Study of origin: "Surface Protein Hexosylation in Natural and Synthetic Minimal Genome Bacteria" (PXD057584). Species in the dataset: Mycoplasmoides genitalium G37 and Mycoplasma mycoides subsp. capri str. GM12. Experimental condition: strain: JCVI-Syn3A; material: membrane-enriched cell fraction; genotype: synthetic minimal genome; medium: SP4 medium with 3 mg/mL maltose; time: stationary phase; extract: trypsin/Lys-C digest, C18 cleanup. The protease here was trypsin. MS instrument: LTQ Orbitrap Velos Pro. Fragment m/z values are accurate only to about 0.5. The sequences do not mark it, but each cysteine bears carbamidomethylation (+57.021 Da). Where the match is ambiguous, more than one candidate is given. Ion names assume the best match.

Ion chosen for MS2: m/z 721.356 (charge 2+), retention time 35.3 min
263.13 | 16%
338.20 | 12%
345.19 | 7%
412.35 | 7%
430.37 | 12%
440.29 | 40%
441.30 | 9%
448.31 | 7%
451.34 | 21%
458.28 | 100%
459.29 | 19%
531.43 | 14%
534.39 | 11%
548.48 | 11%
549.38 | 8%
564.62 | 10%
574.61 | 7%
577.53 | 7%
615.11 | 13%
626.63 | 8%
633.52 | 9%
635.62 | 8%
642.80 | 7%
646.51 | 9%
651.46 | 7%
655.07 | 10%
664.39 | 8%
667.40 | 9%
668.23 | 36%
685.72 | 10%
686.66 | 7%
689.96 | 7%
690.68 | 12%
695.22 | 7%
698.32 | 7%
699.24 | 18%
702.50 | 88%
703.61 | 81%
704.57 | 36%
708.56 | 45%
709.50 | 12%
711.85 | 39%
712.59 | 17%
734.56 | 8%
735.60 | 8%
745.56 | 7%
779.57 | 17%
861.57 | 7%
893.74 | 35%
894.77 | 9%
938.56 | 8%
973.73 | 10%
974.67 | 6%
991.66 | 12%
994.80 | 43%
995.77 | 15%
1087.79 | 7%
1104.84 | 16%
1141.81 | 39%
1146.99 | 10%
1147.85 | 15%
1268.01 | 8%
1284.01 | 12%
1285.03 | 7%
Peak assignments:
ion	m/z
y2	338.20
b4-H2O	430.37
b4	448.31
y3	451.34
b5-H2O	531.43
y4	564.62
y11-H2O++	626.63
y5-H2O	633.52
b6-NH3	646.51
y5	651.46
y6-H2O	690.68
y6	708.56
y6 isotope	709.50
parent-H2O++	712.59
b7	734.56
y7	779.57
b9-NH3	861.57
y8	893.74
y8 isotope	894.77
b10-H2O	973.73
b10	991.66
y9	994.80
y9 isotope	995.77
b11-NH3	1087.79
b11	1104.84
y10	1141.81
b12	1268.01
Sequence: DGQFTNAGSIIYR - 99%
Mods: none; Theoretical neutral mass: 1440.6997 Da; Matched intensity: 37%; Bond coverage: 10 of 12; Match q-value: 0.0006; Precursor neutral mass: 1440.697 Da; Peptide ends: one end was not made by the enzyme